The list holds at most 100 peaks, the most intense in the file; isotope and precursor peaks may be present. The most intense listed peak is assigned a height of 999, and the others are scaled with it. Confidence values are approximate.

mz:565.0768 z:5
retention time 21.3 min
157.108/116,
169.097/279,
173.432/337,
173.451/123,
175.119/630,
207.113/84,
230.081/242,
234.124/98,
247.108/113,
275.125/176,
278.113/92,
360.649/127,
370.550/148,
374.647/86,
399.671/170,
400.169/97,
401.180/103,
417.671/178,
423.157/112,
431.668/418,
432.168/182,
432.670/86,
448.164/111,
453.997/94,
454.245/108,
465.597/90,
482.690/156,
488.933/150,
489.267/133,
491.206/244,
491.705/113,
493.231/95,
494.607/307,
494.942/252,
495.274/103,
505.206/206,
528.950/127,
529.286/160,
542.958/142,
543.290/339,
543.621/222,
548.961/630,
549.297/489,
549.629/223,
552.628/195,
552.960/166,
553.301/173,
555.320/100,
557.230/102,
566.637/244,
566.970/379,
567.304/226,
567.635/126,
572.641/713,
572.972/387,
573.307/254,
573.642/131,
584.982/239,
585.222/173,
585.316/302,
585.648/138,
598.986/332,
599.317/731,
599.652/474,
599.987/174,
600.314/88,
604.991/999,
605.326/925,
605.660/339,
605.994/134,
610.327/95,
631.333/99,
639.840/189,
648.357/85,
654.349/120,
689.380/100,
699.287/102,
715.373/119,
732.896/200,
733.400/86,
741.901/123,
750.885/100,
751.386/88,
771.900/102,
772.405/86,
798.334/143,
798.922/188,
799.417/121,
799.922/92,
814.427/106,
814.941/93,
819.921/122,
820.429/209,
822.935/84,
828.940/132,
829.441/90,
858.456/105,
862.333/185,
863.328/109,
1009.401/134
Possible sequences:
  YM(+15.99)HHYNFPAYSVGEARPSRGPGRR, very strong, 99%
Modified residues: oxidation on M2
Formula: C124H181N41O34S
Explained intensity: 50%
Cleavages seen: 12 of 23
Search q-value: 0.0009
Protein's organism: Clostridioides difficile
Stretches of unproven order: Y1-H3, G13-E14, A15-R23
Peaks accounted for: 157.108 [y1-H2O]; 175.119 [y1]; 247.108 [b2-CH4SO]; 370.550 [y10+++]; 374.647 [b5++]; 423.157 [b6-NH3++]; 431.668 [b6++]; 432.168 [b6++ isotope]; 432.670 [b6++ 2nd isotope]; 448.164 [b3]; 454.245 [int(EARP)]; 465.597 [y13+++]; 494.607 [y14+++]; 494.942 [y14+++ isotope]; 495.274 [y14+++ 2nd isotope]; 505.206 [b7++]; 548.961 [y15+++]; 549.297 [y15+++ isotope]; 549.629 [y15+++ 2nd isotope]; 555.320 [y10++]; 557.230 [a4]; 572.641 [y16+++]; 572.972 [y16+++ isotope]; 573.307 [y16+++ 2nd isotope]; 573.642 [y16+++ 3rd isotope]; 585.222 [b4]; 604.991 [y17+++]; 605.326 [y17+++ isotope]; 605.660 [y17+++ 2nd isotope]; 605.994 [y17+++ 3rd isotope]; 639.840 [y12-NH3++]; 648.357 [y12++]; 689.380 [y13-NH3++]; 732.896 [y14-NH3++]; 733.400 [y14-NH3++ isotope]; 798.334 [b6-CH4SO]; 814.427 [y15-NH3++]; 822.935 [y15++]; 858.456 [y16++]; 862.333 [b6]; 1009.401 [b7]

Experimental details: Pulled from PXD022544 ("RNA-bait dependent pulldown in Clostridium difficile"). This sample is of Clostridioides difficile 630 origin. The sample: strain: 630; material: cell lysate; extract: RNA-bait pull-down eluate (streptavidin beads). Proteolysis was carried out with trypsin. Recorded with HCD fragmentation (instrument: Orbitrap Fusion).